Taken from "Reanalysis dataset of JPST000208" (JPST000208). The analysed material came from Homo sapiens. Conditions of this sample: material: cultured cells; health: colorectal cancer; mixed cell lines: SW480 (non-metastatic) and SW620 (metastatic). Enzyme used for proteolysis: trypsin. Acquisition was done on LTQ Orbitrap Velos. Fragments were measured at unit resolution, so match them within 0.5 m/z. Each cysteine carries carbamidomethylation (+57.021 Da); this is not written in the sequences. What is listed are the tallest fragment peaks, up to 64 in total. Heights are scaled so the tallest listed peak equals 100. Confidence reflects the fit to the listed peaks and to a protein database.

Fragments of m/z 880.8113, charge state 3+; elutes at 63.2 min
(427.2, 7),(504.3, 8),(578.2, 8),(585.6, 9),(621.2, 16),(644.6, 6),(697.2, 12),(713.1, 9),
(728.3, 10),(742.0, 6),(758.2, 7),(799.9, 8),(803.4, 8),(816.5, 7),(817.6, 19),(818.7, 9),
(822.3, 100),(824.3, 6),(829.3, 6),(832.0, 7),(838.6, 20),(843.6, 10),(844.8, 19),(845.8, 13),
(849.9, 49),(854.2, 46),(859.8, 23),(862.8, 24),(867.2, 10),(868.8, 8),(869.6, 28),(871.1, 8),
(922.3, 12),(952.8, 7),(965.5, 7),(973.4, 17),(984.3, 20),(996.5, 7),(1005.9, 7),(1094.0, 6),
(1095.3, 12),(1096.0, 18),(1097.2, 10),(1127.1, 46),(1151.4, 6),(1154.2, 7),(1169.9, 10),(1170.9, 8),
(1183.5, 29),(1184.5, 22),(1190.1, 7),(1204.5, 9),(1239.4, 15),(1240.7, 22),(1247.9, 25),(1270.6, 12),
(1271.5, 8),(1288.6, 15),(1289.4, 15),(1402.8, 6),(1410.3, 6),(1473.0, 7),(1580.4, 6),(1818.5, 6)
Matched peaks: b5 (621.2); y13^2 (644.6); y17^2 (829.3); b7-17 (854.2); b17-18^2 (868.8); b7 (871.1); y9 (973.4); b8 (984.3); b20-18^2 (996.5); b20^2 (1005.9); y22^2 (1096.0); b22^2 (1127.1); b10-17 (1151.4); b23^2 (1183.5); b11 (1239.4); b24^2 (1247.9); y13 (1288.6)
Candidate: MRYVASYLLAALGGNSSPSAKDIKK (very strong, 99%)
Molecular formula: C117H194N32O35S
Theoretical neutral mass: 2639.4105 Da
Error: +0.6 ppm
Matched intensity: 31%
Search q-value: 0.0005
Source protein: Large ribosomal subunit protein P2 (RPLP2, P05387)
Protein positions: 1-25
Organism: Homo sapiens
Measured neutral mass: 2639.412 Da
Order taken from the database: M1-Y3, V4-A5, S6-Y7, L9-A11, G13-S16, S17-A20, K21-D22